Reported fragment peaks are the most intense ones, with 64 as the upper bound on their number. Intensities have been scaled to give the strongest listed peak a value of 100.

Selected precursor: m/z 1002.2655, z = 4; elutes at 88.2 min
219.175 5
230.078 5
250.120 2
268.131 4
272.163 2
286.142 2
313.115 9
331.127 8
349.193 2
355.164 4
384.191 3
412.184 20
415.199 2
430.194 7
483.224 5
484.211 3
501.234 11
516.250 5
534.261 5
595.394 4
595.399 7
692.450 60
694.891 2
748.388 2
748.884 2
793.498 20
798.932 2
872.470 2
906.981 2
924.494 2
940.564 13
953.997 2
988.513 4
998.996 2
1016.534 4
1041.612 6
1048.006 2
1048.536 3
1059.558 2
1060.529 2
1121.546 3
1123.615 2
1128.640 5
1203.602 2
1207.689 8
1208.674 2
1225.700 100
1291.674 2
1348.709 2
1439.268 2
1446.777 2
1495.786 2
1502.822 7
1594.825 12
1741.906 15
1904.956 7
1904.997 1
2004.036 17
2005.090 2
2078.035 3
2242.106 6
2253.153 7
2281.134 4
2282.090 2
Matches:
1. [Carbamidomethyl]-GDTVAPGAEGLLNLRPDDFVFYVGGYPSTFTPPPLLR	0.30
2. none of these	0.70
Ion assignments:
mz,ion
230.078,b2
268.131,PST-H2O internal
272.163,TVA internal
286.142,PST internal
313.115,b3-H2O
331.127,b3
355.164,PGAE internal
412.184,b4-H2O
430.194,b4
483.224,b5-H2O
501.234,b5
534.261,PSTFT internal
595.394,y5
692.450,y6
694.891,y12++
793.498,y7
940.564,y8
1041.612,y9
1121.546,b21++
1128.640,y10
1207.689,y11-H2O
1208.674,y11-NH3
1225.700,y11
1502.822,y14
2078.035,b20-NH3
2242.106,b21

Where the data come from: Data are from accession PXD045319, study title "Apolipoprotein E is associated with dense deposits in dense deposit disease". Species sampled: Homo sapiens. The peptides result from digestion with trypsin.